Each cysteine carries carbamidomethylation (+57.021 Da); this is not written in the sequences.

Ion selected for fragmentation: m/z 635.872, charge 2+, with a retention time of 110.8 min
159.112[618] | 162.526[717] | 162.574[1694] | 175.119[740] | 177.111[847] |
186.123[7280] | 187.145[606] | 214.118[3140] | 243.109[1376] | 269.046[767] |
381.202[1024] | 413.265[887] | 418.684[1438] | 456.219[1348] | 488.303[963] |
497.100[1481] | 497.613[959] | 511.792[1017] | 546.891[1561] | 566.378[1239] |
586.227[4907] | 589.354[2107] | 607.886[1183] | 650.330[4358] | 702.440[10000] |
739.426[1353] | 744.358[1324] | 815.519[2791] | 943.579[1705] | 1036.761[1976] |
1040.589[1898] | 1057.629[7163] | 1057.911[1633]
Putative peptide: NVNQILTEIVK
Reliability: high
Not ruled out: none in contention
Calculated mass: 1269.7293 Da
Bonds covered: 6 of 10
Measured neutral mass: 1269.729 Da
Peak labels: 186.123 [a2], 214.118 [b2], 243.109 [internal-NQ], 456.219 [b4], 488.303 [y4], 589.354 [y5], 702.440 [y6], 815.519 [y7], 943.579 [y8], 1040.589 [y9-NH3], 1057.629 [y9]

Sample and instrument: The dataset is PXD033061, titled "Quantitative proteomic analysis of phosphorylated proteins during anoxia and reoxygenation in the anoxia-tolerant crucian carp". Organism: Carassius carassius. The sample: material: brain; extract: phosphopeptides (TiO2 enrichment). For digestion, trypsin was used. The mass spectrometer used for acquisition was Q Exactive.